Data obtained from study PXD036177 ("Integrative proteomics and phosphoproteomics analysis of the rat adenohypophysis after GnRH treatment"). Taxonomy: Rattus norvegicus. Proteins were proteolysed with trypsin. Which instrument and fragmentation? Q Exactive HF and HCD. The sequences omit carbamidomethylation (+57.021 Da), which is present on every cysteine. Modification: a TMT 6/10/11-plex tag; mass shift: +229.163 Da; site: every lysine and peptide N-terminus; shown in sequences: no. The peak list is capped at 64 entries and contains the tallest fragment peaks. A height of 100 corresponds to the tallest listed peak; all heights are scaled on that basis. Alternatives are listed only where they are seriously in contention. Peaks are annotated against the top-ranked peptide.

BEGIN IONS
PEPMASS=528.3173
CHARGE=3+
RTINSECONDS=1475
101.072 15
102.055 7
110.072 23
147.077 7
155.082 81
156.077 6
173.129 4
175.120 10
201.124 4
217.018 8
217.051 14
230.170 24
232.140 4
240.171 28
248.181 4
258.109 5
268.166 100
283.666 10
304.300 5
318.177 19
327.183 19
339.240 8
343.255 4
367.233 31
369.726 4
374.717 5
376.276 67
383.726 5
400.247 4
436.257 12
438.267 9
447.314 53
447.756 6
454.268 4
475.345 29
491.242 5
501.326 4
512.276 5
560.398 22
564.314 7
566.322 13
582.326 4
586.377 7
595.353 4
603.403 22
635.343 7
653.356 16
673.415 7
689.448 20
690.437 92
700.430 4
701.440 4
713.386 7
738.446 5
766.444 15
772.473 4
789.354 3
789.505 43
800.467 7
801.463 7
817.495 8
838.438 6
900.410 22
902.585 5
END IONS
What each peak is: 101.072 = Q immonium | 102.055 = E immonium | 110.072 = H immonium | 230.170 = tag ion | 283.666 = b3^2 | 318.177 = b4-H2O^2 | 327.183 = b4^2 | 339.240 = a1 | 367.233 = b1 | 374.717 = b5-H2O^2 | 376.276 = y1 | 383.726 = b5^2 | 400.247 = y5-H2O^2 | 438.267 = b2 | 447.314 = y2 | 447.756 = b6^2 | 512.276 = b7^2 | 560.398 = y3 | 566.322 = b3 | 635.343 = b4-H2O | 653.356 = b4 | 689.448 = y4 | 738.446 = a5 | 766.444 = b5 | 800.467 = y5-NH3 | 817.495 = y5
Interpretation: HAQSLQELAK
ID confidence: 0.99
Close rivals: none
Formula: C64[13C]8H121N17[15N]2O20
Monoisotopic mass: 1581.9244 Da
Precursor error: +3.6 ppm
Cleavages seen: 9 of 9
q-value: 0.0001
Neutral mass: 1581.930 Da